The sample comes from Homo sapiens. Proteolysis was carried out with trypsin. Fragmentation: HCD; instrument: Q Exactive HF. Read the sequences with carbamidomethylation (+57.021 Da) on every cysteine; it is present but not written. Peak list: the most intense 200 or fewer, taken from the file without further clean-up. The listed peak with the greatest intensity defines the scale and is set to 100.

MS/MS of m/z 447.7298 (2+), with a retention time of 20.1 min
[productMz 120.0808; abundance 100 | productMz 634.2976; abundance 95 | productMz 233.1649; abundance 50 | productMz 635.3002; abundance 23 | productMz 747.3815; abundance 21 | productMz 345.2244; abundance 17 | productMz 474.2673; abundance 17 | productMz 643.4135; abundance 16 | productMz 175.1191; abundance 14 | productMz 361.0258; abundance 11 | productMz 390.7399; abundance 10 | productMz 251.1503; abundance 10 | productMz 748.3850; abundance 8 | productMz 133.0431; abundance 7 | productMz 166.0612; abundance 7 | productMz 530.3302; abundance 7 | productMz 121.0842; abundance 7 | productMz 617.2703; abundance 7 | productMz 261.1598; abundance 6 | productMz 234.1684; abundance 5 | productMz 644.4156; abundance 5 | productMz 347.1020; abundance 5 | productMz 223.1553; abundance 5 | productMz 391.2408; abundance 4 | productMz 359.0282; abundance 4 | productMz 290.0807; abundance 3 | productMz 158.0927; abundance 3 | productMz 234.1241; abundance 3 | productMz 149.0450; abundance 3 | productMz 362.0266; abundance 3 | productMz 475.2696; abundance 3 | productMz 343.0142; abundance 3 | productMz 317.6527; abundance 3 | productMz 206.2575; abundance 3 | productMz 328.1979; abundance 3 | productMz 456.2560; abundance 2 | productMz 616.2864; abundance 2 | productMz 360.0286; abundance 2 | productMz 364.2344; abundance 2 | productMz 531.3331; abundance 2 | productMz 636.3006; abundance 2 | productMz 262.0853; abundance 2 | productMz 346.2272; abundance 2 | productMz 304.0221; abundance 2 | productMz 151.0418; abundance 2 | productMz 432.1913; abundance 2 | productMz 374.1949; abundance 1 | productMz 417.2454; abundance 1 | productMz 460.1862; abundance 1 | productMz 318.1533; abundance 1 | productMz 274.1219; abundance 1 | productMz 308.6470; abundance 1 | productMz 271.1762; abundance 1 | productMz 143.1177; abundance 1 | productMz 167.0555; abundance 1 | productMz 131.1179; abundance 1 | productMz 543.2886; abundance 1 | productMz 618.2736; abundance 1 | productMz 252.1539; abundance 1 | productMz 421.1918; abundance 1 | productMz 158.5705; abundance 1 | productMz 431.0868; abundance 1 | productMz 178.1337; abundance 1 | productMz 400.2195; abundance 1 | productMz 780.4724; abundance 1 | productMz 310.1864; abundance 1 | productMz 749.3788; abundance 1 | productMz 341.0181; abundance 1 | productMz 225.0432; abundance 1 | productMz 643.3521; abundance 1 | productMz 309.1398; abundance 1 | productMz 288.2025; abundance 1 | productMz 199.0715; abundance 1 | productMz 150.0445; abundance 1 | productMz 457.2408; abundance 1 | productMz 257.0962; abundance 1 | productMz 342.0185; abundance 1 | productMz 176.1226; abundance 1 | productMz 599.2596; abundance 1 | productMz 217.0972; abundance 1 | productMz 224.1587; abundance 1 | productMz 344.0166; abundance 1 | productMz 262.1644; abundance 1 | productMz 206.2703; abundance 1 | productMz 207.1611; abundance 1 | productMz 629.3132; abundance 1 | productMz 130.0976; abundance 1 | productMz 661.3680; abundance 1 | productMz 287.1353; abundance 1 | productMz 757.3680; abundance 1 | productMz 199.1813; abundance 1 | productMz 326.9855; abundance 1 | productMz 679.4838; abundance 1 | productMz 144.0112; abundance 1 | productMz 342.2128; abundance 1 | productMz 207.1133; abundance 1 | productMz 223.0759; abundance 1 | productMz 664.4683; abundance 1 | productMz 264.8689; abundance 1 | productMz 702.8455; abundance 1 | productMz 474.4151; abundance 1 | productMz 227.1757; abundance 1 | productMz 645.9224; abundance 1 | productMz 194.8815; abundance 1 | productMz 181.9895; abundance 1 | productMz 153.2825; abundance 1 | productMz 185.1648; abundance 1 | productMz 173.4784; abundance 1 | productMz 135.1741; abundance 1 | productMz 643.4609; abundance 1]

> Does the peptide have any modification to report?
Negative.

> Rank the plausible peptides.
FLCEGLR
Conf.: high

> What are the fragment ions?
120.0808 -> imm(F), 634.2976 -> y5, 233.1649 -> a2, 635.3002 -> y5 M+1, 747.3815 -> y6, 345.2244 -> y3, 474.2673 -> y4, 175.1191 -> y1, 748.3850 -> y6 M+1, 133.0431 -> imm(C(cam)), 121.0842 -> imm(F) M+1, 617.2703 -> y5-17, 261.1598 -> b2, 234.1684 -> a2 M+1, 347.1020 -> internal-CEG, 290.0807 -> internal-CE, 158.0927 -> y1-17, 475.2696 -> y4 M+1, 317.6527 -> y5^2, 328.1979 -> y3-17, 456.2560 -> y4-18, 616.2864 -> y5-18, 636.3006 -> y5 M+2, 262.0853 -> internal-CE-28, 346.2272 -> y3 M+1, 374.1949 -> y6^2, 460.1862 -> internal-LCEG, 318.1533 -> y5^2 M+1, 274.1219 -> internal-LC, 308.6470 -> y5-18^2, 271.1762 -> y2-17, 618.2736 -> y5-17 M+1, 421.1918 -> b3, 309.1398 -> y5-17^2, 288.2025 -> y2, 457.2408 -> y4-17, 176.1226 -> y1 M+1, 262.1644 -> b2 M+1

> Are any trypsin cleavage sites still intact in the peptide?
The peptide contains none.

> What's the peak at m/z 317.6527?
The ion at m/z 317.6527 is y5^2, corresponding to the last 5 residues (CEGLR), charge 2+.

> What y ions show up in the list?
y1, y2, y3, y4, y5 and y6.

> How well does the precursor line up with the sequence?
The m/z calculates to 447.7287, so the error is +2.4 ppm.